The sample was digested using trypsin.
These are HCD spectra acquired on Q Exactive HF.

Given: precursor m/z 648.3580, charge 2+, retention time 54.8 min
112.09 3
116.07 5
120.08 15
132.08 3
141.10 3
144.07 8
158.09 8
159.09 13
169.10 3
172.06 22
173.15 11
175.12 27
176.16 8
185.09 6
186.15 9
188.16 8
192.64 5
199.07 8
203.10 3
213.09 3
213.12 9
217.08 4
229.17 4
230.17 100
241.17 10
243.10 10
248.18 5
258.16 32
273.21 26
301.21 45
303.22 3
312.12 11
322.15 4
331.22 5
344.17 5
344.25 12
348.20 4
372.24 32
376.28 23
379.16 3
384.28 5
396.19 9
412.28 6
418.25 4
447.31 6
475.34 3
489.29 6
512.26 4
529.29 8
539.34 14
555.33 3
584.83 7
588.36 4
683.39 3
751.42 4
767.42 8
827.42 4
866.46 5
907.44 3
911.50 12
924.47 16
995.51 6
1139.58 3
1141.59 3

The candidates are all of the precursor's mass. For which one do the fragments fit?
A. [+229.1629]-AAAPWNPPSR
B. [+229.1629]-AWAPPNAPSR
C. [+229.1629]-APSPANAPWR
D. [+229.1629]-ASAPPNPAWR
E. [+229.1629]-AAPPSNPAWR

E fits best.

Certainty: 99%
Labelled peaks:
immonium R-NH3	112.09
y1-NH3	158.09
immonium W	159.09
y1	175.12
tag ion	230.17
a1	273.21
b1	301.21
y2-NH3	344.17
a2	344.25
b2	372.24
int(PPSN)	396.19
y4-NH3	512.26
y4	529.29
b6	767.42
y7	827.42
y8-NH3	907.44
y8	924.47
y9	995.51